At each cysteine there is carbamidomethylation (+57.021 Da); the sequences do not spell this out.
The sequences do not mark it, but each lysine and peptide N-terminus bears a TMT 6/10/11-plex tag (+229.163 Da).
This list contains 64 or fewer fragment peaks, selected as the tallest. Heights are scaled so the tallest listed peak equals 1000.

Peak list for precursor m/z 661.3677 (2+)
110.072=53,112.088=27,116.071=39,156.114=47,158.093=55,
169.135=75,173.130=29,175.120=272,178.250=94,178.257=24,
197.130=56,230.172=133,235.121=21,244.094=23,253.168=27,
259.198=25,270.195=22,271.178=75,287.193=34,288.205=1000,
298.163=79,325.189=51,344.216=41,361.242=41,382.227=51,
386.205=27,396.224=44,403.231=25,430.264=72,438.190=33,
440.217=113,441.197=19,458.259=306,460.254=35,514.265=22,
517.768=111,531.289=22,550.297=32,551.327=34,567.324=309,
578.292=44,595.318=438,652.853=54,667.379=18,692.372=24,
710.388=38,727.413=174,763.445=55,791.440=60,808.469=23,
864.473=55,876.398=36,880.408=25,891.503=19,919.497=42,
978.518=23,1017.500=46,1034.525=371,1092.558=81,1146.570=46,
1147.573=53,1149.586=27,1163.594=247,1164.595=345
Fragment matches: y1 (175.120), y2 (288.205), y3 (403.231), y4 (531.289), y6 (727.413), y7 (864.473), y8 (978.518), b1 (287.193), b2 (344.216), b3 (458.259), b4 (595.318), b5 (692.372), b6 (791.440), b6^2+ (396.224), b7 (919.497), b7^2+ (460.254), b8 (1034.525), b8^2+ (517.768), y1-NH3 (158.093), y2-H2O (270.195), y2-NH3 (271.178), y3-NH3 (386.205), y4-NH3 (514.265), y6-NH3 (710.388), b4-NH3 (578.292), b8-NH3 (1017.500), a1 (259.198), a3 (430.264), a4 (567.324), a6 (763.445), a7 (891.503), prec-NH3^2+ (652.853), int PV-CO (169.135), int PV (197.130), int HP (235.121), int QD (244.094), int PVQ (325.189), int PVQD (440.217), imm. H (110.072), imm. R-NH3 (112.088), intact tag (230.172)
Best match: GGNHPVQDLR
Confidence: very high
PTMs: only the fixed ones; Calculated monoisotopic mass: 1320.7101 Da; Intensity explained: 76%; Bonds covered: 9 of 9; Protein match: Carbamoyl phosphate synthase small chain (carA, B8FT11); Residues: 278-287

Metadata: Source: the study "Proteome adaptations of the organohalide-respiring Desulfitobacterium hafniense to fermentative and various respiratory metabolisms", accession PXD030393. Species: Desulfitobacterium hafniense DCB-2. Sample conditions: strain: DCB-2; material: cells; extract: OFF-Gel peptide fraction; fraction: 10. The peptides come from proteins digested with trypsin. Mass spectrometer Orbitrap Fusion Lumos, fragmentation HCD.